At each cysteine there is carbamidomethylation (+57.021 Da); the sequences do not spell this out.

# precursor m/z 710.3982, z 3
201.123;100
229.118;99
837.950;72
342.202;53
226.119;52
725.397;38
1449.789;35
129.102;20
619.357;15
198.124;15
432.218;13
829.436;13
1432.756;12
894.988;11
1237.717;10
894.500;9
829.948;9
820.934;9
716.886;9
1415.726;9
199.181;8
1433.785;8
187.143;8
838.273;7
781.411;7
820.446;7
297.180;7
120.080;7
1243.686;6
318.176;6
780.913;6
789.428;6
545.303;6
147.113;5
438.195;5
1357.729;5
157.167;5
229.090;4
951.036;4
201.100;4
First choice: DLLLPQPDLRYLFLNGNK
Assignment confidence: confident, 99%
Formula: C99H157N25O27 | Precursor error: +2.2 ppm | Explained intensity: 85% | Bond coverage: 10 of 17 | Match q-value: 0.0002 | Species: Homo sapiens | Measured neutral mass: 2128.173 Da | Stretches of unproven order: D1-L2, P7-D8, L9-F13, G16-N17
Fragment matches:
- a2, 201.123
- b2, 229.118
- y14^2, 837.950
- b3, 342.202
- int(PQ), 226.119
- y12^2, 725.397
- y12, 1449.789
- y1-18, 129.102
- y10^2, 619.357
- int(PQ-28), 198.124
- y4, 432.218
- y14-17^2, 829.436
- y12-17, 1432.756
- y10, 1237.717
- y15^2, 894.500
- y12-17^2, 716.886
- y13-17^2 13C, 781.411
- imm. F, 120.080
- y3, 318.176
- y13-17^2, 780.913
- y13^2, 789.428
- y5, 545.303
- y1, 147.113
- int(PQPD), 438.195
- y16^2, 951.036

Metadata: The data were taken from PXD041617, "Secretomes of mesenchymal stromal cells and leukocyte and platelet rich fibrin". Sample from Homo sapiens. Conditions of this sample: material: L-PRF conditioned medium; extract: conditioned medium, 3 kDa ultrafiltration. Enzyme: trypsin. For these measurements the instrument was LTQ Orbitrap Elite and fragmentation was done by HCD.